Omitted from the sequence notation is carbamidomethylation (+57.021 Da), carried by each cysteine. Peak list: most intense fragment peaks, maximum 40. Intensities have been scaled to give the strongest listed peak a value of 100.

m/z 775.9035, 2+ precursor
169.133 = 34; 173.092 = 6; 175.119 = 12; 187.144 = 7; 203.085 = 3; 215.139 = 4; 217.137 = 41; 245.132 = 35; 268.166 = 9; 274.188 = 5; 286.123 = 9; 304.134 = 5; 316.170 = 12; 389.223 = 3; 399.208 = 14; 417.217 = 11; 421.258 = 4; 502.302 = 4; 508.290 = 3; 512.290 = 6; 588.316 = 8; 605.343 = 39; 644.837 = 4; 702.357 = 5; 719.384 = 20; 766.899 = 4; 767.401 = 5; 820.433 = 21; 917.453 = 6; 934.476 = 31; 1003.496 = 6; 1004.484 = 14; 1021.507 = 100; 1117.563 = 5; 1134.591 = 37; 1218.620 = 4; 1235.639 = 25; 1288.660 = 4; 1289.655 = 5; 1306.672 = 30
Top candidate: LMATLSNTNPSFVR
Confidence in the match: almost certain
Runners-up: -
PTMs: none
Theoretical neutral mass: 1549.7923 Da
Mass error: +0.1 ppm
Share of listed intensity explained: 92%
Bond coverage: 12 of 13
Protein: Myosin-14 (MYH14, Q7Z406)
Location: 681-694
Protein's organism: Homo sapiens
Assignments:
- 173.09: int(AT)
- 175.12: y1
- 187.14: int(TL-CO)
- 203.09: int(MA)
- 215.14: int(TL)
- 217.14: a2
- 245.13: b2
- 274.19: y2
- 286.12: int(MAT-H2O)
- 304.13: int(MAT)
- 316.17: b3
- 389.22: a4
- 399.21: b4-H2O
- 417.22: b4
- 421.26: y3
- 508.29: y4
- 512.29: b5-H2O
- 588.32: y5-NH3
- 605.34: y5
- 644.84: y12-H2O²⁺
- 702.36: y6-NH3
- 719.38: y6
- 766.90: parent-H2O²⁺
- 767.40: parent-H2O²⁺ isotope
- 820.43: y7
- 917.45: y8-NH3
- 934.48: y8
- 1003.50: y9-H2O
- 1004.48: y9-NH3
- 1021.51: y9
- 1117.56: y10-NH3
- 1134.59: y10
- 1218.62: y11-NH3
- 1235.64: y11
- 1288.66: y12-H2O
- 1289.66: y12-NH3
- 1306.67: y12

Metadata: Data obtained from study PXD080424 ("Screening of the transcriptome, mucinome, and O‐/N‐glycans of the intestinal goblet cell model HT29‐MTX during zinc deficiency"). The sample comes from Homo sapiens. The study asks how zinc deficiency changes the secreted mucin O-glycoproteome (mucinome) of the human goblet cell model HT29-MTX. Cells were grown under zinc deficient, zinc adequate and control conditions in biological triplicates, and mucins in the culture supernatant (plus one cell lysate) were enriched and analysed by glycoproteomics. Cleaved with trypsin. Fragmentation by HCD; spectra measured on Orbitrap Eclipse.